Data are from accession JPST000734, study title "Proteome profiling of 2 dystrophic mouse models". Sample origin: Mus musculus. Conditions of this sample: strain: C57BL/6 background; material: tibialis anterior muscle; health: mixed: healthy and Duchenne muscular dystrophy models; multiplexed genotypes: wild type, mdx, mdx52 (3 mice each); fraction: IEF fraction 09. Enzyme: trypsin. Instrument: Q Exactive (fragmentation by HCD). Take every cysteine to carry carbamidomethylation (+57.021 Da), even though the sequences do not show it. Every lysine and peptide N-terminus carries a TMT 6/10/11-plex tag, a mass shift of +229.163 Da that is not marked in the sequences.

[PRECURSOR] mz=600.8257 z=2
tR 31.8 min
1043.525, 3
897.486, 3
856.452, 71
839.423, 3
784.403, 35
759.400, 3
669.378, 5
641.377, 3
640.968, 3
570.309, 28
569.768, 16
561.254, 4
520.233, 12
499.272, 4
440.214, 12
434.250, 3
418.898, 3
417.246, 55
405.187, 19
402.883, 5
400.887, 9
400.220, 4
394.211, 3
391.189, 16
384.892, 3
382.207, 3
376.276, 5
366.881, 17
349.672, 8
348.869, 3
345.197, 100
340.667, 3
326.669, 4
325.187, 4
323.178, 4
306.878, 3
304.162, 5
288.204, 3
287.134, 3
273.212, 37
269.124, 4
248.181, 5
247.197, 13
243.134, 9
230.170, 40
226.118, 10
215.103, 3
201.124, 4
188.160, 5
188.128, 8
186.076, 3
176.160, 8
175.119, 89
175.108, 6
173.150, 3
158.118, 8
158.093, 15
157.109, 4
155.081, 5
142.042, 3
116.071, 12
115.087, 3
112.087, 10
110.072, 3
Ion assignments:
- y1 +R, 175.12
- y2 +E, 304.16
- y3 +L, 417.25
- y7, 759.40
- y8 +P, 856.45
- b1 +D, 345.20
- b3 +PG, 499.27
- b4 +A, 570.31
- b5 +V, 669.38
- b6 +D, 784.40
- b7 +L, 897.49
- y1-H2O, 157.11
- y1-NH3, 158.09
- y2-NH3, 287.13
- y3-NH3, 400.22
- y8-NH3, 839.42
- internal PG, 155.08
- internal VD, 215.10
- internal PGA, 226.12
- internal LE, 243.13
- internal PGAV, 325.19
- internal PGAVD, 440.21
- immonium R-NH3, 112.09
- whole tag, 230.17
Possible peptides:
#1 DPGAVDLER: secure
Precursor error: +1.6 ppm
Matched intensity: 65%
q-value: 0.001
Protein: MIF4G domain-containing protein (Mif4gd, Q3UBZ5)
Precursor neutral mass: 1199.637 Da
Order not shown by the fragments: none